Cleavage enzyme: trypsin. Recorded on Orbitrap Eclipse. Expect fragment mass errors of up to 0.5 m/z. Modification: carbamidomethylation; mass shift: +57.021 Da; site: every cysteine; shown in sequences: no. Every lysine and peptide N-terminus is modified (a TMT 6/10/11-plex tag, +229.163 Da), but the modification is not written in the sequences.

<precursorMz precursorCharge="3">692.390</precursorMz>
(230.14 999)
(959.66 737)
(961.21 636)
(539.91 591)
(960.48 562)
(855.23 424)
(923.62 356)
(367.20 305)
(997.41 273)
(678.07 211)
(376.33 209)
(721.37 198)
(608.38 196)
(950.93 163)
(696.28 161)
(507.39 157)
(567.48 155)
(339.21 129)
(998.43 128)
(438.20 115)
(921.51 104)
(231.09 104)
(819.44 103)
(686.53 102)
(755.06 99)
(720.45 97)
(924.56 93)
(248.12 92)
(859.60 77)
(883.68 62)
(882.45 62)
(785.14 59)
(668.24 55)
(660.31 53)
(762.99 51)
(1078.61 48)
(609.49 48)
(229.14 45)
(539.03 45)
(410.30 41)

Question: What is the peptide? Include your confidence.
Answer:
#1 HAEEWDKITMK (very high, 99%)

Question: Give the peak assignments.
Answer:
| m/z | ion |
|---|---|
| 339.21 | a(1) |
| 367.20 | b(1) |
| 376.33 | y(1) |
| 410.30 | a(2) |
| 438.20 | b(2) |
| 507.39 | y(2) |
| 539.91 | y(5) 2+ |
| 567.48 | b(10) 3+ or b(3) |
| 608.38 | y(3) |
| 609.49 | y(3) isotope |
| 668.24 | a(4) |
| 678.07 | b(7) 2+ |
| 686.53 | precursor-H2O 3+ |
| 696.28 | b(4) |
| 721.37 | y(4) |
| 755.06 | y(8) 2+ |
| 785.14 | b(9) 2+ |
| 819.44 | y(9) 2+ |
| 855.23 | y(10) 2+ |
| 882.45 | b(5) |
| 997.41 | b(6) |
| 998.43 | b(6) isotope |
| 1078.61 | y(5) |

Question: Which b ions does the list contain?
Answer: b1, b2, b4, b5, b6, b7 and b9.

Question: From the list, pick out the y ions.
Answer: y1, y2, y3, y4, y5, y8, y9 and y10.